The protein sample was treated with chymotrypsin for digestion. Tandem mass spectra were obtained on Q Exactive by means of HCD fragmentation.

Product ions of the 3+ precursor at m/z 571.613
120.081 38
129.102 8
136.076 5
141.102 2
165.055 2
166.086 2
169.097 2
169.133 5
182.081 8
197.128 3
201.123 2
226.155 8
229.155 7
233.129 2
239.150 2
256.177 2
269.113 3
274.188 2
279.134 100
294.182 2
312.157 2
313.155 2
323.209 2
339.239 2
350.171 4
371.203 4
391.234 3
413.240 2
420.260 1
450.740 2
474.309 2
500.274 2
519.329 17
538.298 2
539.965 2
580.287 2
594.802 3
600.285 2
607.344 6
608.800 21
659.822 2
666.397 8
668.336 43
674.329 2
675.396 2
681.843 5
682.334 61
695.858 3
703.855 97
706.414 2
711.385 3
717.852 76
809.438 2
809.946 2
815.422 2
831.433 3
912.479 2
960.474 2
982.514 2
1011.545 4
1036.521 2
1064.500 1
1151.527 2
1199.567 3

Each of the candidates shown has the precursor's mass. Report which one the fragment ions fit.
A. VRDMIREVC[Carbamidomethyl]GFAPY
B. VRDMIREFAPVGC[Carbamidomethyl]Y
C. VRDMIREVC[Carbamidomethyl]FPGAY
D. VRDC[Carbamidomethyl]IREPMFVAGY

Final answer: A, VRDMIREVC[Carbamidomethyl]GFAPY.

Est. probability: 99%
Assigned peaks: y1 (182.081); y2 (279.134); y3 (350.171); b2 (256.177); b3 (371.203); b7++ (450.740); b8++ (500.274); b9++ (580.287); b10++ (608.800); b11++ (682.334); b12++ (717.852); b2-NH3 (239.150); b2-NH3++ (120.081); b8-NH3 (982.514); b10-NH3 (1199.567); b10-NH3++ (600.285); AP-CO internal (141.102); AP internal (169.097); imm Y (136.076)